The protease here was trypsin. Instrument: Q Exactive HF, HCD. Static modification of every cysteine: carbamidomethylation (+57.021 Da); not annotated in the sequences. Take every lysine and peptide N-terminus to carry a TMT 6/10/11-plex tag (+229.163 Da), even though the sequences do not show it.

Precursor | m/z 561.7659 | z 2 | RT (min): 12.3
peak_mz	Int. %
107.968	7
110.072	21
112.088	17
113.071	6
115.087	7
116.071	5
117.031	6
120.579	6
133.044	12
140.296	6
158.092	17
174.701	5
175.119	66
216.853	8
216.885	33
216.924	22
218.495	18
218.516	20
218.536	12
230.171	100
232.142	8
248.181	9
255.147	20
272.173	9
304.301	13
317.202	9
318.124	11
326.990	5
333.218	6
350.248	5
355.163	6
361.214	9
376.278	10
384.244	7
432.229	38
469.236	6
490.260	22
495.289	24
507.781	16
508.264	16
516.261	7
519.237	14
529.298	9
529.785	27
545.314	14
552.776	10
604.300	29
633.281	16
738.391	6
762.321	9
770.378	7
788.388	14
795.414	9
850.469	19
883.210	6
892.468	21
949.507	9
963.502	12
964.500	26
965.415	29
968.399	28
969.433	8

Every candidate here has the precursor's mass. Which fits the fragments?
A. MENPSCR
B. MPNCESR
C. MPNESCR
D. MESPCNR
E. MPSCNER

Result: A, MENPSCR. Matched fragment ions of the b and y series: 8 for A, 3 for B, 4 for C, 5 for D and 3 for E.

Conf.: 98%
Labelled peaks: y1 = 175.12, y4 = 519.24, y5 = 633.28, y6 = 762.32, b1 = 361.21, b2 = 490.26, b3 = 604.30, b5 = 788.39, y1-NH3 = 158.09, y2-NH3 = 318.12, b5-H2O = 770.38, a1 = 333.22, immonium R-NH3 = 112.09, immonium C(cam) = 133.04, tag ion = 230.17